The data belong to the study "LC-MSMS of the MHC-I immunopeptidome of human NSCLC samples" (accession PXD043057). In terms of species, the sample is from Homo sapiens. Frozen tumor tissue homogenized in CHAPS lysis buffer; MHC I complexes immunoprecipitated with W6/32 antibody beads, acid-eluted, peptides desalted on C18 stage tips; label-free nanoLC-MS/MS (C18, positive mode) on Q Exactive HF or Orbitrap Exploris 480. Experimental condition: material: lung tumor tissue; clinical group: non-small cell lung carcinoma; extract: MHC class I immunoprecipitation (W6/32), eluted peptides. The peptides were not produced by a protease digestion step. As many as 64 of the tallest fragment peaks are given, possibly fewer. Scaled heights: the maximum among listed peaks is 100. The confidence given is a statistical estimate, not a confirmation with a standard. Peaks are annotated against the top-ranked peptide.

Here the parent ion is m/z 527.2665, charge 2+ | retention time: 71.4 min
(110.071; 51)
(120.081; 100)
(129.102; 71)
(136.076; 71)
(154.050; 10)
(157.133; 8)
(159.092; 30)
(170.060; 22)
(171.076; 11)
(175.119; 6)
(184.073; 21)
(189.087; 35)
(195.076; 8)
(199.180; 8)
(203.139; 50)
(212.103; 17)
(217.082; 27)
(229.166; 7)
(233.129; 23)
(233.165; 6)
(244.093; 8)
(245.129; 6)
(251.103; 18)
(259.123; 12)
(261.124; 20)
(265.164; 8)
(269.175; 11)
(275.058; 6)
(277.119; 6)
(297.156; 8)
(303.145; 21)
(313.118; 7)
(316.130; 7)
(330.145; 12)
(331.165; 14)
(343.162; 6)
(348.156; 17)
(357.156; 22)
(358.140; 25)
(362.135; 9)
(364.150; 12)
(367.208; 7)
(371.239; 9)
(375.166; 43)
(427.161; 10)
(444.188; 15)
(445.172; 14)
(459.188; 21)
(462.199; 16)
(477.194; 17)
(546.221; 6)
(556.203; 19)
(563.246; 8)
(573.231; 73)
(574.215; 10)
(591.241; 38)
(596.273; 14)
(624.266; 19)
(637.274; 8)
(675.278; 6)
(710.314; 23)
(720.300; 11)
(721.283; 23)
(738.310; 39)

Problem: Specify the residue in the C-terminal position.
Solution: A = alanine.

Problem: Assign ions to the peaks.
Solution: 203.14 (y2) | 212.10 (b2) | 375.17 (b3) | 462.20 (b4) | 591.24 (b5) | 738.31 (b6) | 195.08 (b2-NH3) | 357.16 (b3-H2O) | 358.14 (b3-NH3) | 444.19 (b4-H2O) | 445.17 (b4-NH3) | 573.23 (b5-H2O) | 574.22 (b5-NH3) | 720.30 (b6-H2O) | 721.28 (b6-NH3) | 563.25 (a5) | 710.31 (a6) | 189.09 (int SE-CO) | 217.08 (int SE) | 233.13 (int PY-CO) | 251.10 (int YS) | 261.12 (int PY) | 277.12 (int EF) | 330.15 (int PYS-H2O) | 348.16 (int PYS) | 364.15 (int SEF) | 624.27 (int PYSEF) | 120.08 (immonium F) | 136.08 (immonium Y)

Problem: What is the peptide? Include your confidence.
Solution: NPYSEFILA [confident]